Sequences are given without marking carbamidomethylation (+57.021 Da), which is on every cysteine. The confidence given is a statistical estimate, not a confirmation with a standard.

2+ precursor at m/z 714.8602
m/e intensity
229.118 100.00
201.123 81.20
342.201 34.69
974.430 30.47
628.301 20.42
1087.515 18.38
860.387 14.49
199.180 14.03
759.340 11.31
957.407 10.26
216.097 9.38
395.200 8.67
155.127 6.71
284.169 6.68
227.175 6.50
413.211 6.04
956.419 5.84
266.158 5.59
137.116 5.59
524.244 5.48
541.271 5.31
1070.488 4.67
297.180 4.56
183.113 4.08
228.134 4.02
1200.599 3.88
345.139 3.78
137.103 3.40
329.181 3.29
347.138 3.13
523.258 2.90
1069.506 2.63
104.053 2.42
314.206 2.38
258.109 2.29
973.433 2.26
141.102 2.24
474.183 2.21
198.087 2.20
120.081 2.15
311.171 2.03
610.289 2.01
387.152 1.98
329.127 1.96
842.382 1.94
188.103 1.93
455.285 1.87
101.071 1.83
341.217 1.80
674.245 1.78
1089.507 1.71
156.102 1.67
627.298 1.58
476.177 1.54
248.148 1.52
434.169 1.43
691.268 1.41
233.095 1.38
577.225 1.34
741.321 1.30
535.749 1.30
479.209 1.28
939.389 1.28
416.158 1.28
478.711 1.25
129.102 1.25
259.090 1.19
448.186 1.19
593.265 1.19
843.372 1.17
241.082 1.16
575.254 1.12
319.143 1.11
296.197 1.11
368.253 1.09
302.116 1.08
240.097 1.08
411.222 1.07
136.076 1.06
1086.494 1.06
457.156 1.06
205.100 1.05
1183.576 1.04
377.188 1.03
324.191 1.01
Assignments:
155.13,y1
284.17,y2
413.21,y3
541.27,y4
628.30,y5
759.34,y6
860.39,y7
974.43,y8
1087.52,y9
1200.60,y10
229.12,b2
342.20,b3
455.29,b4
137.12,y1-H2O
266.16,y2-H2O
395.20,y3-H2O
523.26,y4-H2O
524.24,y4-NH3
610.29,y5-H2O
842.38,y7-H2O
956.42,y8-H2O
957.41,y8-NH3
478.71,y8-H2O++
479.21,y8-NH3++
1069.51,y9-H2O
1070.49,y9-NH3
535.75,y9-NH3++
1183.58,y10-NH3
324.19,b3-H2O
201.12,a2
314.21,a3
188.10,int(NT-CO)
198.09,int(NT-H2O)
199.18,int(LL-CO)
205.10,int(TM-CO)
216.10,int(NT)
227.18,int(LL)
228.13,int(LN)
233.10,int(TM)
240.10,int(QE-H2O)
241.08,int(EE-H2O)
258.11,int(QE)
259.09,int(EE)
311.17,int(LNT-H2O)
329.13,int(NTM-H2O)
329.18,int(LNT)
341.22,int(LLN)
345.14,int(SQE)
347.14,int(NTM)
387.15,int(QEE)
434.17,int(NTMS)
448.19,int(TMSQ)
474.18,int(SQEE)
476.18,int(MSQE)
101.07,Imm-Q
104.05,Imm-M
Match: DLLLNTMSQEEK(+8.01), 0.99
Error: +0.1 ppm
Bonds covered: 10 of 11
Protein match: DNA-dependent protein kinase catalytic subunit (PRKDC, P78527)
Position in protein: 3814-3825
Measured neutral mass: 1427.706 Da
Order taken from the database: D1-L2

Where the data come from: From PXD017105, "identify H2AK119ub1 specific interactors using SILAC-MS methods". The biological material was derived from Homo sapiens. Conditions of this sample: strain: HEK293T; material: nuclear extract pull-down; extract: mononucleosome pull-down, in-gel digest; bait: H2AK119ub1 mononucleosome and unmodified H2A mononucleosome mixed. The protein sample was treated with trypsin for digestion. Spectra were acquired by HCD fragmentation; the instrument was Q Exactive.